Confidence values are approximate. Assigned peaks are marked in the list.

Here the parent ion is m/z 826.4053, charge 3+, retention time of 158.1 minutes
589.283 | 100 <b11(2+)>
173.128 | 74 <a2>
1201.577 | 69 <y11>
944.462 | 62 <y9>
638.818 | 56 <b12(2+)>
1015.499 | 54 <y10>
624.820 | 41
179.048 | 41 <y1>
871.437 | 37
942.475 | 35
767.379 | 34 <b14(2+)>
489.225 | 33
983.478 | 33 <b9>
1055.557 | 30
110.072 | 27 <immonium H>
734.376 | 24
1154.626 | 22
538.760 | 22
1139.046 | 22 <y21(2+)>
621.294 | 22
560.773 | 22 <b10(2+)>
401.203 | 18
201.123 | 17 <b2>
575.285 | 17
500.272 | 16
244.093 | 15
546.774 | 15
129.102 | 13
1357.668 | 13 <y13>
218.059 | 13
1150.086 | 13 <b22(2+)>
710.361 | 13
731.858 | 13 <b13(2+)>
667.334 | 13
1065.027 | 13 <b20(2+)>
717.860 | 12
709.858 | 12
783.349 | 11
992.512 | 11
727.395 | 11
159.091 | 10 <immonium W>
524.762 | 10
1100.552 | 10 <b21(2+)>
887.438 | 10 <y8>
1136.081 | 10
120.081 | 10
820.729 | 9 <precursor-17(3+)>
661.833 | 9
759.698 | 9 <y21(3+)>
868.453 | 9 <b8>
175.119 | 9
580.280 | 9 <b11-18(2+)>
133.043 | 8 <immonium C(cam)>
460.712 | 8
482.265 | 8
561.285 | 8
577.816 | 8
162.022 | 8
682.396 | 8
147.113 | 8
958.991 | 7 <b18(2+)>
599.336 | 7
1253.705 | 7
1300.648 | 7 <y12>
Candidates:
1. SIPLRDGEDHGVWAGGLRPDAVC(+57.02) (confidence 0.99)
Molecular formula: C106H165N33O34S
Monoisotopic mass: 2476.1917 Da
Precursor mass error: +0.9 ppm
Bond coverage: 13 of 22
From protein: Tektin-1 (TEKT1, Q969V4)
Protein positions: 396-418
Species: Homo sapiens
Residues the ladder does not order: S1-I2, P3-E8, G16-R18, P19-D20

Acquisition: The sample derives from Homo sapiens. Sample conditions: material: ejaculated spermatozoa. The fragments were produced by HCD.